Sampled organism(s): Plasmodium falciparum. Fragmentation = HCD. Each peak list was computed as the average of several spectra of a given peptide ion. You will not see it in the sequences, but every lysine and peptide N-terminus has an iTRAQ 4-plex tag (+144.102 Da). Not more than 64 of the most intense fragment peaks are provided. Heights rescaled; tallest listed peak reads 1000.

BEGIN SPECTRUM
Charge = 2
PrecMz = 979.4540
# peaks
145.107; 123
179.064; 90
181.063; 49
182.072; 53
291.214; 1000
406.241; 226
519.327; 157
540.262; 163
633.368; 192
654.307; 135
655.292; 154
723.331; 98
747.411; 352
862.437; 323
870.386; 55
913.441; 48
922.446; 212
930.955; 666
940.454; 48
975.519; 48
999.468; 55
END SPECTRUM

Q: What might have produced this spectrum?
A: HSGNNS(ph)YINNNLDK
Probability correct: 90%
Close rivals: none found

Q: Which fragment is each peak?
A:
| m/z | ion |
|---|---|
| 145.11 | tag ion |
| 291.21 | y1 |
| 406.24 | y2 |
| 519.33 | y3 |
| 540.26 | b4 |
| 633.37 | y4 |
| 654.31 | b5 |
| 723.33 | b6-98 |
| 747.41 | y5 |
| 999.47 | b8-98 |

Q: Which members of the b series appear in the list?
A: b4 and b5.